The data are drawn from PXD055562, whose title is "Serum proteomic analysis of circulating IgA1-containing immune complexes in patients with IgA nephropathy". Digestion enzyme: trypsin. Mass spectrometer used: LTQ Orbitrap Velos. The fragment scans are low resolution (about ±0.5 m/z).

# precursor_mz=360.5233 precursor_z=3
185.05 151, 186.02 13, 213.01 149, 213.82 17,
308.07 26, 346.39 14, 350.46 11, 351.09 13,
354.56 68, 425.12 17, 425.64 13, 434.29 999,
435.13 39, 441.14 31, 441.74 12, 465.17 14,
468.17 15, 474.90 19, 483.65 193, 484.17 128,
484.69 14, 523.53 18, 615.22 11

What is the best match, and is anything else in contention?
LVDHFGYTK
Certainty: very strong, 98%

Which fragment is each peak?
- y5++, 308.07
- y7++, 434.29
- y8++, 483.65
- b2, 213.01
- a2, 185.05
- prec-H2O+++, 354.56

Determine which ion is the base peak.
The ion y7++ accounts for m/z 434.29: the last 7 residues (DHFGYTK), charge 2+.

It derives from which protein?
Apolipoprotein B-100 (APOB, P04114), residues 734 to 742.

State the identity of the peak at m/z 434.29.
For m/z 434.29, the assignment is y7++: the last 7 residues (DHFGYTK), charge 2+.

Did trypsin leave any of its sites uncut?
None.